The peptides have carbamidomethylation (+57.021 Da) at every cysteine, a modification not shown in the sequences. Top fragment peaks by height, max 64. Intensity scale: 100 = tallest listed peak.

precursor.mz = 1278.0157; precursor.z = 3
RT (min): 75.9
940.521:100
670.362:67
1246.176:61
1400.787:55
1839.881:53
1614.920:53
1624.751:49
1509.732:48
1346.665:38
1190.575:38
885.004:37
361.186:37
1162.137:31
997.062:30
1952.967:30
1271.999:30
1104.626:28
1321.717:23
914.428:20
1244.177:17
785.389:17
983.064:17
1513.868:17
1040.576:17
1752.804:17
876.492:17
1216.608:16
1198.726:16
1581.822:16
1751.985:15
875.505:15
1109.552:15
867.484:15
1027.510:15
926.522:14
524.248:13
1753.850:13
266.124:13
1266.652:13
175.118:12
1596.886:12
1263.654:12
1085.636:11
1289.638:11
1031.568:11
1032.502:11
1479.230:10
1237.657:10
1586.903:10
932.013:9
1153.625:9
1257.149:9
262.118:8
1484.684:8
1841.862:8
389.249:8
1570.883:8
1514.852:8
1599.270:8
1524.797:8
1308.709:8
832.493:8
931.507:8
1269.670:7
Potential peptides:
#1 [-17.0265]-QGGLGPIRIPLLSDLTHQISKDYGVYLEDSGHTLR (high)
PTMs: cyclisation to pyroglutamate on the N-terminus; Calculated mass: 3830.9955 Da; Precursor error: +7.8 ppm; Protein match: Peroxiredoxin-4 (PRDX4, Q13162); Measured neutral mass: 3831.025 Da
Labelled peaks: 940.521 -> b18++; 670.362 -> y6; 1400.787 -> b14; 1839.881 -> y16; 1614.920 -> b16; 1624.751 -> y14; 1509.732 -> y13; 1346.665 -> y12; 1190.575 -> y10; 1162.137 -> b22++; 997.062 -> b19++; 1952.967 -> y17; 1271.999 -> precursor-H2O+++; 1104.626 -> b21++; 1321.717 -> b25++; 914.428 -> y8; 785.389 -> y7; 1513.868 -> b15; 1040.576 -> b20++; 876.492 -> b17++; 1216.608 -> y21++; 1198.726 -> b12; 1581.822 -> b29++; 1751.985 -> b17; 875.505 -> b9; 1109.552 -> y19++; 867.484 -> b17-H2O++; 1027.510 -> y9; 266.124 -> HQ internal; 175.118 -> y1; 1085.636 -> b11; 1289.638 -> y11; 1031.568 -> b20-H2O++; 1032.502 -> y18-NH3++; 932.013 -> b18-NH3++; 1153.625 -> b22-NH3++; 389.249 -> y3; 931.507 -> b18-H2O++

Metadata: Taxonomy: Homo sapiens. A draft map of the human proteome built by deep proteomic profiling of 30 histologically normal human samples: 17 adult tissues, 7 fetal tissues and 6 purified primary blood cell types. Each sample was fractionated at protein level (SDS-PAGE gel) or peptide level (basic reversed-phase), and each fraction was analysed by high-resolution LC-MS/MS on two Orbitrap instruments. The sample: clinical group: histologically normal; time: fetal; material: testis; extract: basic reversed-phase peptide fractionation; method: basic reversed-phase fractionation, LTQ Orbitrap Elite; fraction: 03. Proteins were digested with trypsin. Fragmentation | HCD.